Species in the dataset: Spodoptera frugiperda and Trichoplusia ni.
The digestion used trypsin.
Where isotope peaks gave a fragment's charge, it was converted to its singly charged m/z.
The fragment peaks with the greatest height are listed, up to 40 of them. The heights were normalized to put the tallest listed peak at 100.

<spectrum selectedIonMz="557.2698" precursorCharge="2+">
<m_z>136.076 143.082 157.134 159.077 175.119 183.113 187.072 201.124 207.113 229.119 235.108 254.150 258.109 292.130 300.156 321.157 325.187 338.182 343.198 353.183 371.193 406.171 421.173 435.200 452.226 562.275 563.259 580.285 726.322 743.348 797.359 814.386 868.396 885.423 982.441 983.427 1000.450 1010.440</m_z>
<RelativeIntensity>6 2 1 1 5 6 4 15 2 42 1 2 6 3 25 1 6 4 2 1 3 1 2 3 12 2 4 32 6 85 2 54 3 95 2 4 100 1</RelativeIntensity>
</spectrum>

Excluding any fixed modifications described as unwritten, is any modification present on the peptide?
No.

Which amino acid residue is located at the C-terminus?
The residue is arginine (R).

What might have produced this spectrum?
IDAAYQNYR
Match probability: 0.99

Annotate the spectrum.
1000.450 → y8
885.423 → y7
743.348 → y5
814.386 → y6
229.119 → b2
580.285 → y4
300.156 → b3
201.124 → a2
452.226 → y3
258.109 → int DAA
726.322 → y5-NH3
136.076 → imm. Y
175.119 → y1
563.259 → y4-NH3
983.427 → y8-NH3
338.182 → y2
187.072 → int DA
435.200 → y3-NH3
371.193 → b4
868.396 → y7-NH3
292.130 → int YQ
982.441 → y8-H2O
421.173 → int DAAY
343.198 → a4
797.359 → y6-NH3
562.275 → y4-H2O
143.082 → int AA
207.113 → int AY-CO
406.171 → int YQN
159.077 → int DA-CO
321.157 → y2-NH3
235.108 → int AY
353.183 → b4-H2O